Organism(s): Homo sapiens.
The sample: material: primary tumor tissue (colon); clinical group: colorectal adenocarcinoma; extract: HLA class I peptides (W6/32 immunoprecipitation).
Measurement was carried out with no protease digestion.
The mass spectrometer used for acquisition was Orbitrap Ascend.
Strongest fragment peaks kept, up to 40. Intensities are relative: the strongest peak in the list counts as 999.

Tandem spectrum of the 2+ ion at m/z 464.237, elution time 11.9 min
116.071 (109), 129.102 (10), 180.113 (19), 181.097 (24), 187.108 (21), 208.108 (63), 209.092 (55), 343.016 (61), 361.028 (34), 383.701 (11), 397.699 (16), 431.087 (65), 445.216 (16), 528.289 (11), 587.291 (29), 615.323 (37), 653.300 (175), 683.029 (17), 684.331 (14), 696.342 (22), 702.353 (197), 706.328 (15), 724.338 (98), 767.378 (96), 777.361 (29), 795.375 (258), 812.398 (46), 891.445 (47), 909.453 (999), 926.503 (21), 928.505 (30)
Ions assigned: 116.071 = y1 +P | 187.108 = y2 +A | 528.289 = y5 +NRA | 615.323 = y6 +S | 702.353 = y7 +S | 812.398 = b8 | 208.108 = b2-18 | 209.092 = b2-17 | 653.300 = b6-17 | 724.338 = b7-17 | 795.375 = b8-17 | 397.699 = b8-18^2+ | 445.216 = int(SSNR)
Match: QPSSNRAAP
How sure: confident
Elemental formula: C37H62N14O14; Calculated monoisotopic mass: 926.4570 Da; Bonds covered: 5 of 8; Source protein: Calcium/calmodulin-dependent protein kinase kinase 2 (CAMKK2, Q96RR4); Residues: 8-16; Species: Homo sapiens; Neutral mass: 926.459 Da; Residues whose order the peaks leave open: Q1-P2, N5-A7